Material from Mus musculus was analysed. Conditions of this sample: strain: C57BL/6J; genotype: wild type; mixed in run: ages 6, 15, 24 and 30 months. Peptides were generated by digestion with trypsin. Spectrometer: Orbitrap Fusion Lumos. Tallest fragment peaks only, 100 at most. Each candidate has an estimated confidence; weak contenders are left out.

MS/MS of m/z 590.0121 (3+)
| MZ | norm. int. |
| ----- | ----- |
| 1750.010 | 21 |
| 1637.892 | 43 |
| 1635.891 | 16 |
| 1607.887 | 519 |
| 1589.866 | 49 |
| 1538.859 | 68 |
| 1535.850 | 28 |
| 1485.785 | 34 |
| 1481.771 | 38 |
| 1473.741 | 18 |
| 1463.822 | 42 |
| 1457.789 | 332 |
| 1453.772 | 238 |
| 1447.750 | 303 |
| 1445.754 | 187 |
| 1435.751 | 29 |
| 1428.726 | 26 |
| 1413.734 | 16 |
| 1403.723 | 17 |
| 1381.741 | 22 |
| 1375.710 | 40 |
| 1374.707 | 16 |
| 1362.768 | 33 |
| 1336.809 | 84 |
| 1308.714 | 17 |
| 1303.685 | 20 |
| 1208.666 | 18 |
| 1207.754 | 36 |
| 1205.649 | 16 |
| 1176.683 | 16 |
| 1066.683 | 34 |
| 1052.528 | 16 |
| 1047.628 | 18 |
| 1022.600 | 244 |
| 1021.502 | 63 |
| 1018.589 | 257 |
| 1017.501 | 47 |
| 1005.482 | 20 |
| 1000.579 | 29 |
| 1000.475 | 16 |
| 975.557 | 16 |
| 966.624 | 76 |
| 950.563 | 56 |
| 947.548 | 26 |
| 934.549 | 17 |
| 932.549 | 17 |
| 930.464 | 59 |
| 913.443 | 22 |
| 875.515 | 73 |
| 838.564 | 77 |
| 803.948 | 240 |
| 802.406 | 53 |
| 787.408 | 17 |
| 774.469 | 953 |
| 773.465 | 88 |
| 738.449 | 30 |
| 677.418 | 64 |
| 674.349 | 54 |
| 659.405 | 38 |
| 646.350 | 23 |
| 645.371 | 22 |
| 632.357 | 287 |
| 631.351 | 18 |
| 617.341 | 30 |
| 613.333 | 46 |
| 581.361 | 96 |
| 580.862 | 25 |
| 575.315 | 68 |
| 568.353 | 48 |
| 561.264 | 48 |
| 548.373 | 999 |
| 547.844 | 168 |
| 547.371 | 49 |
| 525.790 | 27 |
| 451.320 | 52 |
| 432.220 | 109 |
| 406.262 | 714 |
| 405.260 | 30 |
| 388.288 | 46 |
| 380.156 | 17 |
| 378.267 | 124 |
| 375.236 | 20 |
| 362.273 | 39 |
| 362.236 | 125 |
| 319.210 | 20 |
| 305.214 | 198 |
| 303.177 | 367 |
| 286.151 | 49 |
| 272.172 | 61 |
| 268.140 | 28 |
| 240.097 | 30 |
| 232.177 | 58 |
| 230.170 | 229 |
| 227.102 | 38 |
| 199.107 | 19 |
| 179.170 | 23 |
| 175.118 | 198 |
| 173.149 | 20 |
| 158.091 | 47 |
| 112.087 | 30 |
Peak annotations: y1 175.118, y2 303.177, y3 432.220, y4 561.264, y5 674.349, y6 802.406, y6(3+) 268.140, y7 930.464, y8 1362.768, b1 406.262, b2 838.564, b3 966.624, b4(2+) 547.844, b6 1336.809, y1-17 158.091, y2-17 286.151, y7-17 913.443, a1 378.267, imm(R-17) 112.087, tag ion 305.214
Ranking:
- [TMTpro]-TK[TMTpro]QQIEEQR - 0.99
Calculated mass: 1767.0136 Da
Mass error: +0.5 ppm
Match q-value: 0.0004
Measured neutral mass: 1767.014 Da
Residues whose order the peaks leave open: none